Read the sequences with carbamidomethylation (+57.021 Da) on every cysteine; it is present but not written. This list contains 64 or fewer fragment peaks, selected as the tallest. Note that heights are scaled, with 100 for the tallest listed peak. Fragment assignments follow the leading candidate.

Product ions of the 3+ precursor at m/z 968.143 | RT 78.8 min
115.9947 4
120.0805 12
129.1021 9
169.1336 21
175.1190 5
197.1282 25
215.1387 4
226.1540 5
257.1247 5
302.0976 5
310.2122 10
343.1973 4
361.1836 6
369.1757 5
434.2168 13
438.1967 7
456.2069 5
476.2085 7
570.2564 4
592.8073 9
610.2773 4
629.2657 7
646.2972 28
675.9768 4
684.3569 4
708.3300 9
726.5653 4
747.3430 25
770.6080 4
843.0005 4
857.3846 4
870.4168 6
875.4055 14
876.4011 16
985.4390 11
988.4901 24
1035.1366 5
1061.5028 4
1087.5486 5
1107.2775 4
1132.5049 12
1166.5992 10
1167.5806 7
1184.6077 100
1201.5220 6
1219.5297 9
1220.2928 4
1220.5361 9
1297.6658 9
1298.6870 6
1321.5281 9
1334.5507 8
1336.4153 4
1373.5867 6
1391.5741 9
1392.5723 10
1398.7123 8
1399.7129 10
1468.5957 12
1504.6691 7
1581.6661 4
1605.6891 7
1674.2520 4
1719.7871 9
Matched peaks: y1 = 175.1190; y3 = 434.2168; y5 = 646.2972; y6 = 747.3430; y7 = 875.4055; y8 = 988.4901; y9 = 1087.5486; y10 = 1184.6077; y10(2+) = 592.8073; b2 = 226.1540; b6 = 684.3569; b8 = 870.4168; b9 = 985.4390; b10 = 1132.5049; b11 = 1219.5297; b11(2+) = 610.2773; b12 = 1334.5507; b13 = 1391.5741; b14 = 1504.6691; y5-17 = 629.2657; y7-18 = 857.3846; y10-18 = 1166.5992; y10-17 = 1167.5806; b11-18 = 1201.5220; b13-18 = 1373.5867; int. PV-28 = 169.1336; int. PV = 197.1282; int. LT = 215.1387; int. ADD = 302.0976; int. LPV = 310.2122; int. IQT = 343.1973; Imm-F = 120.0805; b11 isotope = 1220.5361; b13 isotope = 1392.5723
Ranked matches:
1. KPEDLTADDFSN[Deamidated]GLTLPVIQTPDMQR | 99%
Calculated monoisotopic mass: 2901.4066 Da; Bond coverage: 17 of 25; Taxon: Homo sapiens; Precursor neutral mass: 2901.407 Da; Stretches of unproven order: K1-P2, E3-T6, A7-D8, T15-L16, P22-D23, M24-Q25

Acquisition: This sample is of Homo sapiens origin. Sample conditions: clinical group: histologically normal; time: adult; material: testis; extract: basic reversed-phase peptide fractionation; method: basic reversed-phase fractionation, LTQ Orbitrap Elite; fraction: 12. Digestion: trypsin. Precursor fragmentation: HCD.